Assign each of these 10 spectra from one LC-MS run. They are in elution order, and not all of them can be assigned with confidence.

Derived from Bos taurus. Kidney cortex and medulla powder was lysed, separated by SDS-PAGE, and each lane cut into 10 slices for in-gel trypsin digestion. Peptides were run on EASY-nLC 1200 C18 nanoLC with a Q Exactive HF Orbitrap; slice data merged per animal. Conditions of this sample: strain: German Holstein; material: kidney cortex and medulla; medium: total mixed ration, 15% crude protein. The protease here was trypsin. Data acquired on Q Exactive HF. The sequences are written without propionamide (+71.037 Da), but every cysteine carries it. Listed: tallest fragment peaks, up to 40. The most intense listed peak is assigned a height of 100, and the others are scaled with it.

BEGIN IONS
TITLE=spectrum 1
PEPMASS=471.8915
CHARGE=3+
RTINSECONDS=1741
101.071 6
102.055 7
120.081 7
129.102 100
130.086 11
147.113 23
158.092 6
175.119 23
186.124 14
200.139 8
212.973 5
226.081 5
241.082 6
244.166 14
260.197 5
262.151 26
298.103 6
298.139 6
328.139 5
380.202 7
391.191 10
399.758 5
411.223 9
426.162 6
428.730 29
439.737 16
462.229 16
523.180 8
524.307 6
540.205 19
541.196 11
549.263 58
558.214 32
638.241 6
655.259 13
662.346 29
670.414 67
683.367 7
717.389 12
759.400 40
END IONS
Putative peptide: QGEENPPLSAESR
P(correct): 99%
Chemical formula: C57H92N18O24; Precursor mass error: -0.4 ppm; Residues whose order the peaks leave open: Q1-N5
Identified fragments: a1+ = 101.071, imm(E) = 102.055, a2+ = 158.092, y1+ = 175.119, y2+ = 262.151, b3-NH3+ = 298.103, y7++ = 380.202, y3+ = 391.191, b4-H2O+ = 426.162, y8++ = 428.730, y4+ = 462.229, b5-H2O+ = 540.205, y5+ = 549.263, b5+ = 558.214, b6-NH3+ = 638.241, y6+ = 662.346, y7+ = 759.400

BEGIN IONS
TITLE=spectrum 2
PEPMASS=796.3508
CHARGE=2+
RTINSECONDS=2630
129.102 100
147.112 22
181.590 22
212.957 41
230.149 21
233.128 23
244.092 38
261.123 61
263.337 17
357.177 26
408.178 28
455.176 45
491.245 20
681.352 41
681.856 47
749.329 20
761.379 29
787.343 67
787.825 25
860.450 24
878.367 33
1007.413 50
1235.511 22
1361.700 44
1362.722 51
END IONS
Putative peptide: QDLDLEEEEDAASK
P(correct): 99%
Chemical formula: C64H102N16O31; Precursor mass error: -1.7 ppm; Residues whose order the peaks leave open: Q1-D2, D4-L5, D10-S13
Identified fragments: y1-H2O+ = 129.102, y1+ = 147.112, b2+ = 244.092, b3+ = 357.177, b4-NH3+ = 455.176, y5+ = 491.245, y7+ = 749.329, parent-H2O++ = 787.343, y8+ = 878.367, y9+ = 1007.413

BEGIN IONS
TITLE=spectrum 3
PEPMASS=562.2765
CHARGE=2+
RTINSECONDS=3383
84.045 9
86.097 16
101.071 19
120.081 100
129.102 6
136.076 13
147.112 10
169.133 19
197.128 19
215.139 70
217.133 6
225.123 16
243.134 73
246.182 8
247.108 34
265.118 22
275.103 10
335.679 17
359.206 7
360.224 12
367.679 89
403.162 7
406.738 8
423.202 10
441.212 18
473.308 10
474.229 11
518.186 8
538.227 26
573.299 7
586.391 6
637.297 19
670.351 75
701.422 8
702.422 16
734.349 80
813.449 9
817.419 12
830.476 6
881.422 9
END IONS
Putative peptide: ELFPVDTM(ox)R
P(correct): 99%
Chemical formula: C49H78N12O16S; Precursor mass error: +0.4 ppm; Residues whose order the peaks leave open: E1-L2, T7-R9
Identified fragments: imm(E-H2O) = 84.045, imm(L/I) = 86.097, imm(F) = 120.081, PV-CO internal = 169.133, PV internal = 197.128, a2+ = 215.139, b2-H2O+ = 225.123, b2+ = 243.134, y6-CH4SO++ = 335.679, y3-CH4SO+ = 359.206, y6++ = 367.679, y3+ = 423.202, y7++ = 441.212, y4-CH4SO+ = 474.229, y4+ = 538.227, y5-CH4SO+ = 573.299, y5+ = 637.297, y6-CH4SO+ = 670.351, y6+ = 734.349, y7-CH4SO+ = 817.419, y7+ = 881.422
Apparently also in the isolation window: EYQDLLNVK/2 at m/z 561.29, with y1+ = 147.112, y2+ = 246.182, y3+ = 360.224, y4+ = 473.308, y5+ = 586.391, y6+ = 701.422

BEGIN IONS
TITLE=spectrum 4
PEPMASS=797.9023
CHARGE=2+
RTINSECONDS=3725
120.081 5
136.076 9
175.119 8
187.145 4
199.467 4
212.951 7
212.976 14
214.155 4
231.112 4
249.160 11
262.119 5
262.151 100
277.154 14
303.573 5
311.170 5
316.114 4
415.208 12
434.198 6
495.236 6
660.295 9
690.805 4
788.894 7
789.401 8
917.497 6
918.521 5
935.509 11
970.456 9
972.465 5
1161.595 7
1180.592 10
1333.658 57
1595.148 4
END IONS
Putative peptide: (pyro)-QFRPLPVNPEGDSR
P(correct): 90%
Chemical formula: C70H107N21O22; Precursor mass error: +0.1 ppm; Residues whose order the peaks leave open: Q1-R3, P4-L5, P6-N8, P9-E10, G11-D12
Identified fragments: imm(F) = 120.081, y1+ = 175.119, a2+ = 231.112, y2+ = 262.151, PVN internal = 311.170, b3+ = 415.208, y4+ = 434.198, b4-NH3+ = 495.236, y6+ = 660.295, parent-H2O++ = 788.894, parent-H2O++ 13C = 789.401, b8-H2O+ = 917.497, b8+ = 935.509, y9+ = 970.456, b10+ = 1161.595, y11+ = 1180.592, b12+ = 1333.658

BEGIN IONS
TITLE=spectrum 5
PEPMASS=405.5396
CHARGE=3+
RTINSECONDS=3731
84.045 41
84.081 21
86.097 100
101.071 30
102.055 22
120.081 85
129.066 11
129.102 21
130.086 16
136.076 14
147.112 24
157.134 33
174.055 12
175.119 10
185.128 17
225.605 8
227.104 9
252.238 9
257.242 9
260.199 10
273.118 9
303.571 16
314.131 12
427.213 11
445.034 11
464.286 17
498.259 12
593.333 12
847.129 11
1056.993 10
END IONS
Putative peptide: TTQSGFEGFLK
P(correct): 90%
Chemical formula: C55H83N13O18; Precursor mass error: -0.8 ppm; Residues whose order the peaks leave open: T1-F6, G8-F9
Identified fragments: imm(E-H2O) = 84.045, imm(K-NH3) = 84.081, imm(L/I) = 86.097, imm(Q) = 101.071, imm(E) = 102.055, imm(F) = 120.081, y1-H2O+ = 129.102, y1-NH3+ = 130.086, y1+ = 147.112, y2+ = 260.199, QSG internal = 273.118, b3-NH3+ = 314.131, y4+ = 464.286, y5+ = 593.333

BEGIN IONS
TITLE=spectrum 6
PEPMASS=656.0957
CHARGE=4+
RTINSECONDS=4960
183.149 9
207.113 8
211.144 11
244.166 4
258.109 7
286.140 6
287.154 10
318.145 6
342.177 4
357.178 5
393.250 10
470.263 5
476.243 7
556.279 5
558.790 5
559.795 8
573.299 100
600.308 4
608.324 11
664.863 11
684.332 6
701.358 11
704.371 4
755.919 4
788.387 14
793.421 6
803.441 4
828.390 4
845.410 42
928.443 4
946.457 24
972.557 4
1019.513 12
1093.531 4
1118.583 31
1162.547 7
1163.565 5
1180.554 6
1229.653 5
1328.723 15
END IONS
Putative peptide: VGEALVSHPEVPLISFTGSQPTAER
P(correct): 99%
Chemical formula: C116H185N31O38; Precursor mass error: +1.5 ppm; Residues whose order the peaks leave open: V1-E3, V6-H8, P9-E10, T22-R25
Identified fragments: PL-CO internal = 183.149, PL internal = 211.144, GEA internal = 258.109, b3+ = 286.140, y5++ = 287.154, y6-H2O++ = 342.177, b4+ = 357.178, b5+ = 470.263, y4+ = 476.243, y5-NH3+ = 556.279, b11++ = 559.795, y5+ = 573.299, b12++ = 608.324, b13++ = 664.863, y6-NH3+ = 684.332, y6+ = 701.358, b15-H2O++ = 755.919, y7+ = 788.387, b8+ = 793.421, y8-NH3+ = 828.390, y8+ = 845.410, y9-H2O+ = 928.443, y9+ = 946.457, b10+ = 1019.513, y10+ = 1093.531, b11+ = 1118.583, y11-H2O+ = 1162.547, y11+ = 1180.554, b13+ = 1328.723

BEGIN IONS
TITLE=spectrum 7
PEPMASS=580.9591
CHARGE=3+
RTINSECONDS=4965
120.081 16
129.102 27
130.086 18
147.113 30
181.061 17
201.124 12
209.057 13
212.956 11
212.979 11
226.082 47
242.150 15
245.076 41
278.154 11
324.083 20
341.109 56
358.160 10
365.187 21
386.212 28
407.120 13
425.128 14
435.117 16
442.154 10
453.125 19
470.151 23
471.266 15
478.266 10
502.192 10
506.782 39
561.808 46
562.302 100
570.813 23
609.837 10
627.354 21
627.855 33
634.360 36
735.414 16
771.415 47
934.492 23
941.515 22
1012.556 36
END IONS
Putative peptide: ENDEIQAGIHGVLSMK
P(correct): 99%
Chemical formula: C73H121N21O26S; Precursor mass error: +2.4 ppm; Residues whose order the peaks leave open: E1-E4, G8-I9, G11-V12
Identified fragments: y1-H2O+ = 129.102, y1-NH3+ = 130.086, y1+ = 147.113, LS internal = 201.124, b2-H2O+ = 226.082, IQ internal = 242.150, DE internal = 245.076, y2+ = 278.154, b3-H2O+ = 341.109, DEI internal = 358.160, y3+ = 365.187, y7++ = 386.212, b4-H2O+ = 470.151, y9++ = 471.266, y4+ = 478.266, y10++ = 506.782, y11-H2O++ = 561.808, y11-NH3++ = 562.302, y11++ = 570.813, y12++ = 627.354, y6+ = 634.360, y7+ = 771.415, y9+ = 941.515, y10+ = 1012.556

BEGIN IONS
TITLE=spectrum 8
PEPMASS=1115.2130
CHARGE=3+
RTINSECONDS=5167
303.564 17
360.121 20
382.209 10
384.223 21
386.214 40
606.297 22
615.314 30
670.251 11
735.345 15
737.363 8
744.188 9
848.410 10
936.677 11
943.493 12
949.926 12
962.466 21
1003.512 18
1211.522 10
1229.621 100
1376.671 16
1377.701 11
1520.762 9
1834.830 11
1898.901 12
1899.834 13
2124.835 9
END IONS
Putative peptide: VVNAVGGVSFLDSVTPM(ox)DYFPGLNLEGYPNR
P(correct): 90%
Chemical formula: C151H227N37O47S; Precursor mass error: -1.8 ppm; Residues whose order the peaks leave open: V1-A4, V5-T15, P16-Y19, P21-L23, N24-L25, G27-Y28, P29-R31
Identified fragments: PM(ox)D internal = 360.121, PGLN internal = 382.209, b4+ = 384.223, y3+ = 386.214, y5+ = 606.297, y11++ = 615.314, PM(ox)DYF internal = 670.251, y6+ = 735.345, y16++ = 949.926, y8+ = 962.466, y11+ = 1229.621, y12+ = 1376.671

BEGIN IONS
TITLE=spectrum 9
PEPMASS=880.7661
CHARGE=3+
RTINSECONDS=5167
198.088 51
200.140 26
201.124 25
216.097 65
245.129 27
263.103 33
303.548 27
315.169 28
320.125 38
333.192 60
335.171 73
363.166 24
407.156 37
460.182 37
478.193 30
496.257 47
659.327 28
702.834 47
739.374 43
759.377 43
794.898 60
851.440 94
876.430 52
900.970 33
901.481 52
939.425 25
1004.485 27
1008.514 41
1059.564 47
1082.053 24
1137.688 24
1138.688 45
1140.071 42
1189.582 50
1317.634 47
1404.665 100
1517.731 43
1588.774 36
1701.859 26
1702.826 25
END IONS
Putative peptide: ASGFDFSQVLALSGAGQQHGSVYWK
P(correct): 99%
Chemical formula: C120H174N32O36; Precursor mass error: -0.1 ppm; Residues whose order the peaks leave open: A1-G3, S7-Q8, G14-A15, G16-Q17, G20-V22, W24-K25
Identified fragments: b3-H2O+ = 198.088, LS internal = 201.124, b3+ = 216.097, FD internal = 263.103, GFD internal = 320.125, y2+ = 333.192, a4+ = 335.171, b4+ = 363.166, SGFD internal = 407.156, b5-H2O+ = 460.182, b5+ = 478.193, y3+ = 496.257, y12++ = 659.327, y13++ = 702.834, y6+ = 739.374, y14++ = 759.377, y15++ = 794.898, y16++ = 851.440, y7+ = 876.430, y17++ = 900.970, b9+ = 939.425, y8+ = 1004.485, y19++ = 1008.514, y20++ = 1082.053, y10+ = 1189.582, y12+ = 1317.634, y13+ = 1404.665, y14+ = 1517.731, y15+ = 1588.774, y16+ = 1701.859

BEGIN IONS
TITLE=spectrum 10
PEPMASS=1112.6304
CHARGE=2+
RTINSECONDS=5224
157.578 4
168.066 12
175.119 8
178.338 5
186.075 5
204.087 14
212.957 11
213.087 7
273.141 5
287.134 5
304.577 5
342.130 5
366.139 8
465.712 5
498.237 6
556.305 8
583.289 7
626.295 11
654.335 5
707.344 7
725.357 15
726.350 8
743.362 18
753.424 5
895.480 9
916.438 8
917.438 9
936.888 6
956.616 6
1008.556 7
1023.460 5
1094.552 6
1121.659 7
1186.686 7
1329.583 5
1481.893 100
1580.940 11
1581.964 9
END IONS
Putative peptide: AASQGTQVPVVTEGVAAALLLTK
P(correct): 60%
Identified fragments: ASQ internal = 287.134, b6-H2O+ = 498.237, b7-H2O+ = 626.295, b8-H2O+ = 725.357, b8-NH3+ = 726.350, b8+ = 743.362, y10+ = 956.616, y12+ = 1186.686, y15+ = 1481.893, y16+ = 1580.940